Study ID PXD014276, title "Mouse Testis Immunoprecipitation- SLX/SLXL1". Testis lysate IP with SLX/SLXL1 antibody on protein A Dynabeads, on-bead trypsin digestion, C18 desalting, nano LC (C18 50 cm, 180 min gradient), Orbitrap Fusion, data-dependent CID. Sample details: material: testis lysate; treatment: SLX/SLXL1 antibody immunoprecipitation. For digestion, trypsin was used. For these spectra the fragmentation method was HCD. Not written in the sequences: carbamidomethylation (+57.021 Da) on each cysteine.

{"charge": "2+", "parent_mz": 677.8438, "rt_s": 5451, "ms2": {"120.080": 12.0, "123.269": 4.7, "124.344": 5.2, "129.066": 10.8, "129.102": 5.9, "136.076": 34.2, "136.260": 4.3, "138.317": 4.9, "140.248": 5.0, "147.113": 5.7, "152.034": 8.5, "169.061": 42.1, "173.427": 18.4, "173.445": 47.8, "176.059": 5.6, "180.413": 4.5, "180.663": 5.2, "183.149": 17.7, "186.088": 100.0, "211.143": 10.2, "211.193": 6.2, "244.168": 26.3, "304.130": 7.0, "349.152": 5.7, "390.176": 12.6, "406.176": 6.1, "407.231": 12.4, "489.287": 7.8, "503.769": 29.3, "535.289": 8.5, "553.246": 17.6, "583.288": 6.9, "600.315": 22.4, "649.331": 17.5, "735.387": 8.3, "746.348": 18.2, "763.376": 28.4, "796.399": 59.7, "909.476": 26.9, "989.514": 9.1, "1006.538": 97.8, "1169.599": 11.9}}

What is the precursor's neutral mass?
First m/z − 1.00728, then × 2: 1353.673 Da.

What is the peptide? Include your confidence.
GQYPIFNQYPK
Estimated confidence: near certain, 99%

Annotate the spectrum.
| m/z | ion |
|---|---|
| 186.088 | b2 |
| 1006.538 | y8 |
| 796.399 | y6 |
| 169.061 | b2-NH3 |
| 136.076 | imm. Y |
| 503.769 | y8^2 |
| 763.376 | internal PIFNQY |
| 909.476 | y7 |
| 244.168 | y2 |
| 600.315 | internal PIFNQ |
| 183.149 | internal PI-CO |
| 649.331 | y5 |
| 390.176 | internal FNQ |
| 407.231 | y3 |
| 120.080 | imm. F |
| 1169.599 | y9 |
| 211.143 | internal PI |
| 989.514 | y8-NH3 |
| 535.289 | y4 |
| 129.102 | y1-H2O |
| 349.152 | b3 |
| 147.113 | y1 |

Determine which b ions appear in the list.
b2 and b3.

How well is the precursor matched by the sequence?
theoretical_mz=677.8431; error=+1.0 ppm.